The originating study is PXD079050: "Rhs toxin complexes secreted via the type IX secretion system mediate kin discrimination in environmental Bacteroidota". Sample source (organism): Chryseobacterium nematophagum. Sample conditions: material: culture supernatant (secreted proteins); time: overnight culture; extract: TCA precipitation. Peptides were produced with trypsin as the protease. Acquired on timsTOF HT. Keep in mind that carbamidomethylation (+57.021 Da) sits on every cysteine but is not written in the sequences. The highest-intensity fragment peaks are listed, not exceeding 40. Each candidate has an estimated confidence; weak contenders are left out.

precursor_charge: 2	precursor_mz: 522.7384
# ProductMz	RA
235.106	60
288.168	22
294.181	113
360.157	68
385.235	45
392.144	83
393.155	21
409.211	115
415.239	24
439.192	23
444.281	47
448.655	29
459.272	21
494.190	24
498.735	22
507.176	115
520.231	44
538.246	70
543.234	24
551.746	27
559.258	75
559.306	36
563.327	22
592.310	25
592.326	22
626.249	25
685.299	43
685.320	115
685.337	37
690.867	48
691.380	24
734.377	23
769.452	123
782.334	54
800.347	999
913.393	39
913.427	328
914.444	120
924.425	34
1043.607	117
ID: MIDFEDFK (0.99)
Modified residues: none | Neutral mass: 1043.462 Da | Order not shown by the fragments: F7-K8
Peak assignments: y2 294.181; b3 360.157; internal-DFE 392.144; y3 409.211; y4-H2O 520.231; y4 538.246; y5 685.320; y6-H2O 782.334; y6 800.347; y7 913.427